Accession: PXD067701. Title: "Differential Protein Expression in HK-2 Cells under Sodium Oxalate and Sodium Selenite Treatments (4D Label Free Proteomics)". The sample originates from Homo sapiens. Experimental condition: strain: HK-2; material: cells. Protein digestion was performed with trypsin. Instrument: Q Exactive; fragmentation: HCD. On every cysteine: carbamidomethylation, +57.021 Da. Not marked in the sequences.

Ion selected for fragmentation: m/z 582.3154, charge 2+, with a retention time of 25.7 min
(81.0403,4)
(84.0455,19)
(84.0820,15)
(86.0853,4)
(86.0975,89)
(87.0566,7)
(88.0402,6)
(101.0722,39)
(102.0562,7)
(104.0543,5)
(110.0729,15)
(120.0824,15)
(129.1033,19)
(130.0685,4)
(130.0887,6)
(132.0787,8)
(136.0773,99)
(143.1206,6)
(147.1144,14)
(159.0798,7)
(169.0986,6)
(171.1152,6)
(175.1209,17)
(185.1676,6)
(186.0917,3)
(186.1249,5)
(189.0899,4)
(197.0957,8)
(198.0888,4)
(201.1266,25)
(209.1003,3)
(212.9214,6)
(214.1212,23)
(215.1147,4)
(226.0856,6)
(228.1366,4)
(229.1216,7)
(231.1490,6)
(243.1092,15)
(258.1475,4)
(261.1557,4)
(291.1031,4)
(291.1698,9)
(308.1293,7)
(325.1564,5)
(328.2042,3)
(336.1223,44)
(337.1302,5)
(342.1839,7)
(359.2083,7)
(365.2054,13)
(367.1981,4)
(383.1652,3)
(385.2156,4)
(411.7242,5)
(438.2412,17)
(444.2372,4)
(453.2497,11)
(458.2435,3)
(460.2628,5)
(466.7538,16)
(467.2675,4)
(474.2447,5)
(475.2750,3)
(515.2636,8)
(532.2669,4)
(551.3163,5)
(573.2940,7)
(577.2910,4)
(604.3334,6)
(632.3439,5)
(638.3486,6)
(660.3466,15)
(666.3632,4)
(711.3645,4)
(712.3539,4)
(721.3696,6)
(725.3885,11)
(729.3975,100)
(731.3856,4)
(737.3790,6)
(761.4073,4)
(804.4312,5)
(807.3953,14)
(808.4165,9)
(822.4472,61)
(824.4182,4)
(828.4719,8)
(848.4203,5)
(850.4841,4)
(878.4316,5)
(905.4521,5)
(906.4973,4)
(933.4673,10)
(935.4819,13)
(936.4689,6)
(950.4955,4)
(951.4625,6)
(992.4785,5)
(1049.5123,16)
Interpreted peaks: 147.11 (y1), 291.17 (y3), 438.24 (y4), 551.32 (y5), 638.35 (y6), 725.39 (y7), 822.45 (y8), 411.72 (y8(2+)), 950.50 (y9), 214.12 (b2), 342.18 (b3), 129.10 (y1-18), 130.09 (y1-17), 804.43 (y8-18), 933.47 (y9-17), 466.75 (y9-18(2+)), 197.10 (b2-17), 325.16 (b3-17), 186.12 (a2), 573.29 (prec-18(2+)), 84.05 (imm Q-17), 84.08 (imm K-17), 86.10 (imm L/I), 87.06 (imm N), 101.07 (imm Q), 120.08 (imm F)
Rank 1: VNQPSSLFGSK [secure]
Mods: none; Calculated monoisotopic mass: 1162.5982 Da; Matched intensity: 38%; Source protein: E3 ubiquitin-protein ligase HUWE1 (HUWE1, Q7Z6Z7); Species: Homo sapiens; Measured neutral mass: 1162.616 Da; Cleavage: one end was not made by the enzyme; Stretches of unproven order: V1-N2, G9-S10